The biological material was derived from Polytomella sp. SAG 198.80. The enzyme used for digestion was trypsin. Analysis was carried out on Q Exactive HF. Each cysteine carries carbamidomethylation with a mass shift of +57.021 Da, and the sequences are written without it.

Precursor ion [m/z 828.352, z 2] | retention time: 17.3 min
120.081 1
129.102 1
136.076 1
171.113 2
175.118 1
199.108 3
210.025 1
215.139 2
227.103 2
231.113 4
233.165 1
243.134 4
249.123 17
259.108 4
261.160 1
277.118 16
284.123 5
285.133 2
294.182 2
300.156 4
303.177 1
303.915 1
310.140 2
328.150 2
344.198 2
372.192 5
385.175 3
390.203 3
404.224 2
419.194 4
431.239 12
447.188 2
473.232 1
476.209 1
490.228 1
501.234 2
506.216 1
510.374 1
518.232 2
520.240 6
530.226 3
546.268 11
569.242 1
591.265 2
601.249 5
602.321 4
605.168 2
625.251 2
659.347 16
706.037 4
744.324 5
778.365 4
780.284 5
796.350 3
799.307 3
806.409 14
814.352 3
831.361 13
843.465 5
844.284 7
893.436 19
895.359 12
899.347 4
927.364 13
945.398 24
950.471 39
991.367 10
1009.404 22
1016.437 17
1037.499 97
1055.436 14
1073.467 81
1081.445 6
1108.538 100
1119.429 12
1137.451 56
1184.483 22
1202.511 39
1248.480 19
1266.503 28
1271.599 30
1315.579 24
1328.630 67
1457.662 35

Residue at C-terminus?
It is lysine (K).

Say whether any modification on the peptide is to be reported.
Yes, modified as follows: oxidation on M9.

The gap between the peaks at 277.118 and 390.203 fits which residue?
The peaks are 113.085 apart, matching leucine or isoleucine (L/I) with residue mass 113.084.

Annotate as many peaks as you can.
[(120.081, "imm. F"), (129.102, "y1-H2O"), (249.123, "a2"), (259.108, "b2-H2O"), (277.118, "b2"), (294.182, "y2"), (300.156, "int(LEG)"), (372.192, "b3-H2O"), (390.203, "b3"), (431.239, "y3"), (501.234, "b4-H2O"), (546.268, "y4"), (569.242, "y10++"), (625.251, "y11-NH3++"), (744.324, "b7-NH3"), (796.350, "prec-CH4SO++"), (831.361, "b8-NH3"), (895.359, "y7"), (1009.404, "y8"), (1016.437, "y9-CH4SO"), (1073.467, "y10-CH4SO"), (1137.451, "y10"), (1202.511, "y11-CH4SO"), (1248.480, "y11-H2O"), (1266.503, "y11")]

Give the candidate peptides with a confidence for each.
EFLEGANSM[Oxidation]DDHFK
How sure: 99%